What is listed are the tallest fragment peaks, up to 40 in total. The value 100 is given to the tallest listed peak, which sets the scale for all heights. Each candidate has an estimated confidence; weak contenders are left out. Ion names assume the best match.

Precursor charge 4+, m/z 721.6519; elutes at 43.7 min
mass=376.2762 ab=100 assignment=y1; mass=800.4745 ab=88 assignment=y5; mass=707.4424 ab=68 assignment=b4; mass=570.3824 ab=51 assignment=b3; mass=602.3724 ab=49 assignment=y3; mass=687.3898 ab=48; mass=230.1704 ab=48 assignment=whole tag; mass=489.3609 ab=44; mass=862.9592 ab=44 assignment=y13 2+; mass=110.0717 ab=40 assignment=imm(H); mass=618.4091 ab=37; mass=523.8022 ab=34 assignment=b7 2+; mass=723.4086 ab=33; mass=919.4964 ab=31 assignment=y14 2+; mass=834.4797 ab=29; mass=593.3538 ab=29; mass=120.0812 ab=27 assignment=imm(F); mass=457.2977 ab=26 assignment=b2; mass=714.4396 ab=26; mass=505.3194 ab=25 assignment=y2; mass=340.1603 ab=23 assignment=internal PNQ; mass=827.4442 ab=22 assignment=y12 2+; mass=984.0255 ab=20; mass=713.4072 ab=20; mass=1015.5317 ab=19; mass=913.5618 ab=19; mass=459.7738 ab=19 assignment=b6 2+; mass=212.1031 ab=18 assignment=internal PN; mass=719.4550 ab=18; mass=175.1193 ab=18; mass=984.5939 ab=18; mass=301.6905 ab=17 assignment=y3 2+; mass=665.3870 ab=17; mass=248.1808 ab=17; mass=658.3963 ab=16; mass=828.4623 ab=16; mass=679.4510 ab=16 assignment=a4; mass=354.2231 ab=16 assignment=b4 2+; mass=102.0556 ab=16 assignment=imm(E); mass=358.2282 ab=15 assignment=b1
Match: [TMT6plex]-QVIHPNQIAVVQEQFTPTPEK[TMT6plex], carrying a sodium ion in place of a proton (+21.982 Da) at an undetermined site (90%)
Observed mass: 2882.578 Da

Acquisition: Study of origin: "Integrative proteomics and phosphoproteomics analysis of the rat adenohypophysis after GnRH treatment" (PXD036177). Species sampled: Rattus norvegicus. Recorded for this sample: material: adenohypophysis; multiplexed conditions: negative control and GnRH (gonadorelin) treated. The enzyme used for digestion was trypsin. Run on Q Exactive HF, fragmented with HCD.